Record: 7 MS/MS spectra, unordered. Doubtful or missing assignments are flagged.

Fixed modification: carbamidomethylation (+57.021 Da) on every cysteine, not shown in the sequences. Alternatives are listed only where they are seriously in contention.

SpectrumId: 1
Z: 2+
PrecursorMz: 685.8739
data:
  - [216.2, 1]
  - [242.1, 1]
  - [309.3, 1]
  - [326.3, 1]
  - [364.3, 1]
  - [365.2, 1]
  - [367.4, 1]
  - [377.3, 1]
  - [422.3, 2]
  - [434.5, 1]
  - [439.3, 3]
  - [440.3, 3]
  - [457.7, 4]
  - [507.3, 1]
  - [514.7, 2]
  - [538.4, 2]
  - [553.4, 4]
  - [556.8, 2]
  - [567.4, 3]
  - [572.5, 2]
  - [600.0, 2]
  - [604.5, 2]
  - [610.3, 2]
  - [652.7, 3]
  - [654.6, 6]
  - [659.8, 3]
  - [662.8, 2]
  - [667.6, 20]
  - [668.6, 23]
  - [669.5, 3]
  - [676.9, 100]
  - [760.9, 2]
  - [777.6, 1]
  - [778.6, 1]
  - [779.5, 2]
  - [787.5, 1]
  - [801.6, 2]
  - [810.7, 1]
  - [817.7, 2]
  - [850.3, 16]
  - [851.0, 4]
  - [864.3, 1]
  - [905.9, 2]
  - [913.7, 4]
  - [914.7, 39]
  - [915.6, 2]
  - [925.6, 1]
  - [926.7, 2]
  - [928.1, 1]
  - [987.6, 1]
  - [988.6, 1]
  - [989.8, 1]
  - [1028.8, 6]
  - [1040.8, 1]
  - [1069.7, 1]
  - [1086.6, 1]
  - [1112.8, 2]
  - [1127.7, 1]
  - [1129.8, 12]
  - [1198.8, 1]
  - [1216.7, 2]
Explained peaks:
439.3: b4-H2O
440.3: b4-NH3
553.4: y5
654.6: y6
676.9: precursor-H2O^2
817.7: y7
914.7: y8
915.6: y8 M+1
1028.8: y9
1129.8: y10
Match: QITNPYTGEVIK[Label:13C(6)15N(2)]
Estimated confidence: firm, 99%
Source protein: Uncharacterized protein SAV1409 (SAV1409, Q99U78); Observed mass: 1369.733 Da

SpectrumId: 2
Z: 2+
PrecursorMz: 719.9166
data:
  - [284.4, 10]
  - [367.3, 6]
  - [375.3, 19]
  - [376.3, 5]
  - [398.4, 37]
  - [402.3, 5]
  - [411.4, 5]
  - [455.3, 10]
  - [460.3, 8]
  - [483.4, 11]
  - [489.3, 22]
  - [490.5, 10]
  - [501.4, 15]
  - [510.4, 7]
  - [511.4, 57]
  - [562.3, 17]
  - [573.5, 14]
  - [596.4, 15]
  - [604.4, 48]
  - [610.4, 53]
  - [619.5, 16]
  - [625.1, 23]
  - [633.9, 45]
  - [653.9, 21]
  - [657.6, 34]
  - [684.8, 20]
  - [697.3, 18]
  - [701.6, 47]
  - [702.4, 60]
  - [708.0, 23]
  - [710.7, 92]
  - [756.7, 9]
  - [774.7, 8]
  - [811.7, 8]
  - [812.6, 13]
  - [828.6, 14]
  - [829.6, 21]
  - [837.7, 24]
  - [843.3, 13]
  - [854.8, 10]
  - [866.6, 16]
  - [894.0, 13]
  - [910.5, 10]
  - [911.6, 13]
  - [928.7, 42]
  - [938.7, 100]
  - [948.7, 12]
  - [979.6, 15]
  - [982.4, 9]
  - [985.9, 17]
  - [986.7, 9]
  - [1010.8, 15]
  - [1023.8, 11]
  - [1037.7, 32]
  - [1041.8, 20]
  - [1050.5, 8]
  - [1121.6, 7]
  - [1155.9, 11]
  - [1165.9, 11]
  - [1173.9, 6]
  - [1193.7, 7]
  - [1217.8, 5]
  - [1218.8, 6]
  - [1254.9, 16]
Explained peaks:
284.4: y2
398.4: y3
402.3: b4
483.4: b5-H2O
501.4: b5
510.4: y9-H2O^2
511.4: y4
610.4: y5
633.9: y11^2
710.7: precursor-H2O^2
811.7: b8-H2O
812.6: b8-NH3
829.6: b8
837.7: y7
910.5: b9-H2O
911.6: b9-NH3
928.7: b9
938.7: y8
1023.8: b10-H2O
1037.7: y9
1041.8: b10
1155.9: b11
1165.9: y10
1254.9: b12
Match: TATQVTNIVLNVR[Label:13C(6)15N(4)]
Estimated confidence: firm, 99%
Source protein: Bleomycin resistance protein (NWMN_2420, A0A0H3KF41); Observed mass: 1437.819 Da

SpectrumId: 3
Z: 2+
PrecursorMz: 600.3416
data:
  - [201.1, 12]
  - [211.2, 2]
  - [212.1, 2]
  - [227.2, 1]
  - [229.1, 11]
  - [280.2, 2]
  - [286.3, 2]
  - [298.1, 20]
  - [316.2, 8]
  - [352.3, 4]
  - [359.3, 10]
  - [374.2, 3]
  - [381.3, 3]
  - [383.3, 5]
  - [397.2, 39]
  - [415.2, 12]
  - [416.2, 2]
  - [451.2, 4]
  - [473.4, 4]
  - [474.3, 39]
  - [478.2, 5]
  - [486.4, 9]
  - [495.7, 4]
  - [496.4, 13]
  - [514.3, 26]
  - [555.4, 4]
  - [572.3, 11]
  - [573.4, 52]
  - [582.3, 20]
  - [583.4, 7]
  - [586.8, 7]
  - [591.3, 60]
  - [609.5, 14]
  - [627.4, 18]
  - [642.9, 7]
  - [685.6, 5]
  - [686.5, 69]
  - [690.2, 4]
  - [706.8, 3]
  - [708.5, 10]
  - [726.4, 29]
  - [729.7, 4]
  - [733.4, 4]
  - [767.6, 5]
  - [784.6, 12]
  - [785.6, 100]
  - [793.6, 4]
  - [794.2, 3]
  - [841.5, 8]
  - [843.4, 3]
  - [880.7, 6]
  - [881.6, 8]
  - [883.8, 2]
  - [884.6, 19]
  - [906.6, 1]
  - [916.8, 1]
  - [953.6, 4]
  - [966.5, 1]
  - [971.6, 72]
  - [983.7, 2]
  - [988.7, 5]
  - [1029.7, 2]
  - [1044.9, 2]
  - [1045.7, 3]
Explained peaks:
201.1: a2
211.2: b2-H2O
229.1: b2
298.1: b3-H2O
316.2: b3
359.3: y3
397.2: b4-H2O
415.2: b4
416.2: b4 M+1
474.3: y4
486.4: y9^2 or a5
496.4: b5-H2O
514.3: b5
555.4: y5-H2O
573.4: y5
591.3: precursor-H2O^2
609.5: b6-H2O
627.4: b6
686.5: y6
708.5: b7-H2O
726.4: b7
767.6: y7-H2O
785.6: y7
841.5: b8
884.6: y8
953.6: y9-H2O
971.6: y9
988.7: b9
1045.7: b10
Match: DLSVVLVDFGK[Label:13C(6)15N(2)]
Estimated confidence: firm, 99%
Source protein: Carbamoyl phosphate synthase small chain (carA, P63729); Observed mass: 1198.669 Da

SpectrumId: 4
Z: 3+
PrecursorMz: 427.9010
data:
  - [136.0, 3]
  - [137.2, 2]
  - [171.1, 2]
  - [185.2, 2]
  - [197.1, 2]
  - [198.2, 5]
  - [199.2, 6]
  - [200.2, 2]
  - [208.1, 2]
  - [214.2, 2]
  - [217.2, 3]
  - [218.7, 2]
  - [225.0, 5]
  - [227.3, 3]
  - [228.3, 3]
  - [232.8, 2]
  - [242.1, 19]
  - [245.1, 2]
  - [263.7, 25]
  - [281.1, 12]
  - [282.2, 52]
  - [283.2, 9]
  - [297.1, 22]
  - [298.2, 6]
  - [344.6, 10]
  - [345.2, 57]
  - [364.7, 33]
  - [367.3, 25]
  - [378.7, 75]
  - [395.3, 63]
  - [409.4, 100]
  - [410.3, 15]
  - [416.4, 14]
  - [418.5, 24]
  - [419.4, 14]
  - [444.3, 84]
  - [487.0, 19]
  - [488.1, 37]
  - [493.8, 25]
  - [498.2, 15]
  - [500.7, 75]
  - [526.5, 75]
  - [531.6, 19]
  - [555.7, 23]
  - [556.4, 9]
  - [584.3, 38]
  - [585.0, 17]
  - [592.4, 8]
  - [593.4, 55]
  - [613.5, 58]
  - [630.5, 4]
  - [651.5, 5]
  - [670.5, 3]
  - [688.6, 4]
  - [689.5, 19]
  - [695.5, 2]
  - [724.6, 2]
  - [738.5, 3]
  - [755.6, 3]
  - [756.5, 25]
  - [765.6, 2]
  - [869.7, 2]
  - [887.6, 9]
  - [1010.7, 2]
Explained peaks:
136.0: immonium Y
198.2: y3^2
263.7: y4^2
282.2: y2
297.1: b5^2
345.2: y5^2
367.3: b3
378.7: b6^2
395.3: y3
444.3: b7^2
500.7: b8^2
526.5: y4
593.4: b5
689.5: y5
738.5: b6-H2O
756.5: b6
887.6: b7
Match: SR[Label:13C(6)15N(4)]LPEYMIPR[Label:13C(6)15N(4)]
Estimated confidence: firm, 99%
Source protein: D-alanine--D-alanyl carrier protein ligase (dltA, A6QFE3); Observed mass: 1280.681 Da

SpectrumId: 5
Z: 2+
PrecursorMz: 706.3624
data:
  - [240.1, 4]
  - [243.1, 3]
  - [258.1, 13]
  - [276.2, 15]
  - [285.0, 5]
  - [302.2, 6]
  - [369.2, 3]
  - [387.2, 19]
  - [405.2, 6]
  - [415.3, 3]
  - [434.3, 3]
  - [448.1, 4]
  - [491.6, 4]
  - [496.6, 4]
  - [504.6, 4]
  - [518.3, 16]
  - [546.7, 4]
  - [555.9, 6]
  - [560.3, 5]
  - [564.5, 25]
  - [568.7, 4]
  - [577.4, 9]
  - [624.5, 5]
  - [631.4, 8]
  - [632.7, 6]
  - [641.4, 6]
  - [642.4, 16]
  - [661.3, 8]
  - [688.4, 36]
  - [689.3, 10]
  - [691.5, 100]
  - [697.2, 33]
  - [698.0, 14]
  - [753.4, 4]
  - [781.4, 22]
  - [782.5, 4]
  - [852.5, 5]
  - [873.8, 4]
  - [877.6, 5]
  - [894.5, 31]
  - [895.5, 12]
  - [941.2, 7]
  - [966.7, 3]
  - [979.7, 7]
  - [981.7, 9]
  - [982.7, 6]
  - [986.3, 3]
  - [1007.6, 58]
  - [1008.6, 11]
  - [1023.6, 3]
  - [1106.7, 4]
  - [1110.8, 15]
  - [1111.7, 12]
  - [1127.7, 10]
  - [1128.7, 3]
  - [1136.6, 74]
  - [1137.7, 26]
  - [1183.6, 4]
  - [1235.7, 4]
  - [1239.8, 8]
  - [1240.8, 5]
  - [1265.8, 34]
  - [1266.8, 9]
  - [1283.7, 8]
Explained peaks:
258.1: y2-H2O
276.2: y2
285.0: b3
387.2: y3-H2O
405.2: y3
518.3: y4
564.5: y9^2
631.4: y5
697.2: precursor-H2O^2
753.4: a7
781.4: b7
782.5: b7 M+1
877.6: b8-NH3
894.5: b8
895.5: b8 M+1
1007.6: b9
1008.6: b9 M+1
1127.7: y9
1128.7: y9 M+1
1136.6: b10
1137.7: b10 M+1
1265.8: b11
1266.8: b11 M+1
Match: [Delta:H(2)C(2)]-SGNPNRELLEEK
Estimated confidence: good, 90%
Source protein: cysteine-S-conjugate beta-lyase (NWMN_0350, A0A0H3K6W7); Observed mass: 1410.710 Da

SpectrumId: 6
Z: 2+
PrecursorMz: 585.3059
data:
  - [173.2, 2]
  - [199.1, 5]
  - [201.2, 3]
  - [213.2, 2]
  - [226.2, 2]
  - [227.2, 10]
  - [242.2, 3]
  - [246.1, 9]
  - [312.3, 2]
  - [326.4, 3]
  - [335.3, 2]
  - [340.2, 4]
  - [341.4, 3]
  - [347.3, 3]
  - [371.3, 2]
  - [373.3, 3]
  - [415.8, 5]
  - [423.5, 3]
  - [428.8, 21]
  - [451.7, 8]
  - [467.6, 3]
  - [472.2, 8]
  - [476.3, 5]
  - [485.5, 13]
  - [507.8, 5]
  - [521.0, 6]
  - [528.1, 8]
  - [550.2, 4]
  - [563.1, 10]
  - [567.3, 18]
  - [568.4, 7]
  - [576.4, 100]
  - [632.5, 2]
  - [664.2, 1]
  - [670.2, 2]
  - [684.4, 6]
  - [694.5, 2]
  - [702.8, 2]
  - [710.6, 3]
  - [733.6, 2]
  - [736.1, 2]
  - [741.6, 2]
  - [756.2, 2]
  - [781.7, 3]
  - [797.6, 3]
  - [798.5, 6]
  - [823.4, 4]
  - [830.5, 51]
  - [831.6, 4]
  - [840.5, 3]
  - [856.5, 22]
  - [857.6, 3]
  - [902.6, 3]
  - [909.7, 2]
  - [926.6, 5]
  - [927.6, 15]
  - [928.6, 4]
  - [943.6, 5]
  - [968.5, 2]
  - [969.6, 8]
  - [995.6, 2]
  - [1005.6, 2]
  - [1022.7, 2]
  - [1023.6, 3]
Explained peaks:
199.1: a2
227.2: b2
312.3: a3
340.2: b3
347.3: y3
415.8: y7^2
476.3: y4
507.8: y9^2
576.4: precursor-H2O^2
694.5: b6
823.4: b7
830.5: y7
831.6: y7 M+1
926.6: y8-NH3
943.6: y8
1005.6: b9-H2O
1023.6: b9
Match: [Delta:H(2)C(2)]-EALPKEEAEK
Estimated confidence: fair, 75%
Next best: something unlisted, speculative, 25%
Observed mass: 1168.597 Da

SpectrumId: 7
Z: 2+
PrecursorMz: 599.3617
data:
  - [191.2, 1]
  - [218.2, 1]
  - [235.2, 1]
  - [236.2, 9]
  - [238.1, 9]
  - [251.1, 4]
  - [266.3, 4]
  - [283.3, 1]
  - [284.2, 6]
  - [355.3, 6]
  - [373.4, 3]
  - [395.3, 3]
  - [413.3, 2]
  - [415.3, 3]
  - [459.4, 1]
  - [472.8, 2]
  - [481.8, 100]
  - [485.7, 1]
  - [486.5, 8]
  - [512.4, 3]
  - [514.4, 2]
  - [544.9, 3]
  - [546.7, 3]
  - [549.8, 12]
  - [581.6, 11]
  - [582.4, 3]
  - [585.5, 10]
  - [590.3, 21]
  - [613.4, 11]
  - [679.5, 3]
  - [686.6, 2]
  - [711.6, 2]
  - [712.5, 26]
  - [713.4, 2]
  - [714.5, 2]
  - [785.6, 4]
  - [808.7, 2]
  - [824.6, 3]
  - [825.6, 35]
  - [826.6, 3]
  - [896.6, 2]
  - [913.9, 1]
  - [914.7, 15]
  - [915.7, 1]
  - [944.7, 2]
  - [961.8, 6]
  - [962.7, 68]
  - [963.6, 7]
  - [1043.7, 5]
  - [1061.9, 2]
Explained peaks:
236.2: b2
266.3: y2-H2O
284.2: y2
355.3: b3-H2O
373.4: b3
395.3: y3-H2O
481.8: y8^2
486.5: b4
512.4: y4
549.8: y9^2
585.5: b5
590.3: precursor-H2O^2
613.4: y5
686.6: b6
712.5: y6
713.4: y6 M+1
785.6: b7
825.6: y7
826.6: y7 M+1
896.6: b8-H2O
914.7: b8
915.7: b8 M+1
944.7: y8-H2O
962.7: y8
963.6: y8 M+1
1043.7: b9
Match: VK[Label:13C(6)15N(2)]HLVTVEEK[Label:13C(6)15N(2)]
Estimated confidence: firm, 99%
Source protein: Large ribosomal subunit protein uL30 (rpmD, A6QJ74); Observed mass: 1196.709 Da

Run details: The sample was obtained from Staphylococcus aureus subsp. aureus str. Newman. Enzyme used for proteolysis: trypsin. Low-resolution MS/MS; allow 0.5 m/z on fragment masses.